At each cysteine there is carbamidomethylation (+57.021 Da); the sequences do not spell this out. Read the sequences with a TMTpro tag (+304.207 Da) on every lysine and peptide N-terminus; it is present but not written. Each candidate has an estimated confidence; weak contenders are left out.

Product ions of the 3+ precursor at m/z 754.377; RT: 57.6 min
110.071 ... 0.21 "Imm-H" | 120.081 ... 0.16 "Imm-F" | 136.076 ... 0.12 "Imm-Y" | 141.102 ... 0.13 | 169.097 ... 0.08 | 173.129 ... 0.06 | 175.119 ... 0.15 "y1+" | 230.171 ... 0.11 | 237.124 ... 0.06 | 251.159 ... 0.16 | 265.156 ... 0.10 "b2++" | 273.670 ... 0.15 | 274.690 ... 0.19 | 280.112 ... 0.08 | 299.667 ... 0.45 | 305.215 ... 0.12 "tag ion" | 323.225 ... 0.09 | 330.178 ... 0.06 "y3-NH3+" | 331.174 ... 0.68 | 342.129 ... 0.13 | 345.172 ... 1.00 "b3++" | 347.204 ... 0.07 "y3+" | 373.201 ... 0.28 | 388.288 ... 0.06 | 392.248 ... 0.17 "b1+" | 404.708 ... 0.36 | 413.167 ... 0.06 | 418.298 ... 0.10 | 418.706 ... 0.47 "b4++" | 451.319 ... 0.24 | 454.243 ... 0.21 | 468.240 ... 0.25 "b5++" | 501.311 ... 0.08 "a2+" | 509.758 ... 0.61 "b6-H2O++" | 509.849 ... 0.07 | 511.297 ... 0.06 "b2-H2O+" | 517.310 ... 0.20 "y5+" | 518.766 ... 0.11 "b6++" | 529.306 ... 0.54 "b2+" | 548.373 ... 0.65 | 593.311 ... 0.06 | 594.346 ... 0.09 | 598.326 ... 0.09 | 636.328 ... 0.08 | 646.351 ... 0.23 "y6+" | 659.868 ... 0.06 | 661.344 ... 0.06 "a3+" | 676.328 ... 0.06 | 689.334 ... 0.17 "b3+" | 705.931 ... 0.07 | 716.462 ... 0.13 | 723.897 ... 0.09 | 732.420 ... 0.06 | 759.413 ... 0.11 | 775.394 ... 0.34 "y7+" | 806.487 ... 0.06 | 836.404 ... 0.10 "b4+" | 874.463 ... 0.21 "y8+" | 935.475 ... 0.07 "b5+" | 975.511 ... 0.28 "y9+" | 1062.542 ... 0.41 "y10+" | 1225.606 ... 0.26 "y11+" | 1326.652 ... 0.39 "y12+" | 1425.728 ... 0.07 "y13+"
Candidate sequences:
- SHCFVTYSTVEEAVATR - 99%
Chemical formula: C92[13C]7H154N24[15N]2O32S | Calculated monoisotopic mass: 2260.1119 Da | Intensity explained: 57% | Bonds covered: 14 of 16 | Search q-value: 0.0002 | Source protein: Apoptotic chromatin condensation inducer in the nucleus (ACIN1, Q9UKV3) | Residues: 1050-1066 | Taxon: Homo sapiens

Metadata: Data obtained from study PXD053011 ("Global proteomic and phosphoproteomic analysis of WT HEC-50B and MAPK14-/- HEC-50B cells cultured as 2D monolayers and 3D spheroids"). The material is from Homo sapiens. Recorded for this sample: strain: HEC-50B; material: cells; time: 12 days culture; extract: phosphopeptides (Fe-NTA enrichment); mixed conditions: wild type and MAPK14 knockout, 2D monolayer and 3D spheroid; fraction: 1. The proteins underwent trypsin digestion. These are HCD spectra acquired on Orbitrap Exploris 480.